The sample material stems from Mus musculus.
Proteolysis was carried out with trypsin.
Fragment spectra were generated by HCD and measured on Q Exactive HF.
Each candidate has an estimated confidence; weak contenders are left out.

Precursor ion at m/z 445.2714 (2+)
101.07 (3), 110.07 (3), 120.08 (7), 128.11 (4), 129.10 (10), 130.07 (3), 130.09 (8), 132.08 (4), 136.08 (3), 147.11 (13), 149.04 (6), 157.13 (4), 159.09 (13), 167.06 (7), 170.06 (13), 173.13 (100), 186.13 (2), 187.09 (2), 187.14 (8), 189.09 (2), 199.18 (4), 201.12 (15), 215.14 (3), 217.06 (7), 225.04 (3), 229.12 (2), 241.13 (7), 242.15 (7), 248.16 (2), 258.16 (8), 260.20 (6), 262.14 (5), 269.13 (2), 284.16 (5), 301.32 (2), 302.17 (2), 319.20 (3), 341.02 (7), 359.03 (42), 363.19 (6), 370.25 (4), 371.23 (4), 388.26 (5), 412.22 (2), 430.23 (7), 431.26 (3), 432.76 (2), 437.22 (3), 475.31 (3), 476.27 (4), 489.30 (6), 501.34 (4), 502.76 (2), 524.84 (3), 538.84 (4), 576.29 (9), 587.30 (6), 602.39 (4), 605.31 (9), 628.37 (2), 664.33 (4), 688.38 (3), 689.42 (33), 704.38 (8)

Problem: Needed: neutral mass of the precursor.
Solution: Evaluating 2 × (m/z − 1.00728) gives 888.528 Da.

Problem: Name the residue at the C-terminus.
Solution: Lysine, symbol K.

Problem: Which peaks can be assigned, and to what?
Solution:
Imm-Q 101.07
y1-H2O 129.10
y1-NH3 130.09
y1 147.11
a2 173.13
b2 201.12
y2 260.20
int. IST-H2O 284.16
int. IST 302.17
y3-H2O 370.25
y3-NH3 371.23
y3 388.26
int. STIQ 430.23
y4 501.34
y5 602.39
y6 689.42

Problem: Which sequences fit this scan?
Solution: SISTIQLK
Assignment confidence: 0.99
Likely interfering peptide: WVELTDK, 2+, precursor 445.74. Ions: y2 262.14, y3 363.19, y4 476.27, y5 605.31, y6 704.38